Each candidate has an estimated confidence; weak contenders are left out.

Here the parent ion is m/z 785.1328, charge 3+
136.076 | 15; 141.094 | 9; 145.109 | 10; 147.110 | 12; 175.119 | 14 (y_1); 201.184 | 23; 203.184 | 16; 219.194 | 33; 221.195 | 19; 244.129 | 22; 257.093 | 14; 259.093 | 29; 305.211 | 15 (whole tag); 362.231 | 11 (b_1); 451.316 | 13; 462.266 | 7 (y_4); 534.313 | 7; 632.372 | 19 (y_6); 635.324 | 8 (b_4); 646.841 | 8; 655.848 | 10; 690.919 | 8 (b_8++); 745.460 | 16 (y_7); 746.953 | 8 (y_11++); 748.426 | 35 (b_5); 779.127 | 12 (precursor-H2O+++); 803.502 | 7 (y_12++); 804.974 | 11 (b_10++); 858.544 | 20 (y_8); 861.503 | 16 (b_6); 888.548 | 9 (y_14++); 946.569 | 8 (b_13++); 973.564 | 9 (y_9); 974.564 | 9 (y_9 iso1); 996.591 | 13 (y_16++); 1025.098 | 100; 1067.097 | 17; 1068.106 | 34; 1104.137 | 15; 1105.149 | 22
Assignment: [iTRAQ8plex]-GSEGLISK[iTRAQ8plex]DIIGLVTSR
Assignment confidence: 99%
PTMs: an iTRAQ 8-plex tag on the N-terminus and an iTRAQ 8-plex tag on K8
Chemical formula: C89[13C]14H181N27[15N]2O32
Calculated monoisotopic mass: 2352.3838 Da
Precursor mass error: -3.1 ppm
Matched intensity: 37%
Cleavages seen: 11 of 16
Source protein: Delta-1-pyrroline-5-carboxylate synthase (P5CS, B7GBH2)
Protein positions: 479-495
Residues the ladder does not order: S2-E3, S7-K8, G12-L13, V14-S16

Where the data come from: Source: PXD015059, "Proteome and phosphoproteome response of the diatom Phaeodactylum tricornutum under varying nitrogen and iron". The biological source of the sample is Phaeodactylum tricornutum. Recorded for this sample: material: cells. Proteins were subjected to digestion with trypsin. Spectra from LTQ Orbitrap Velos.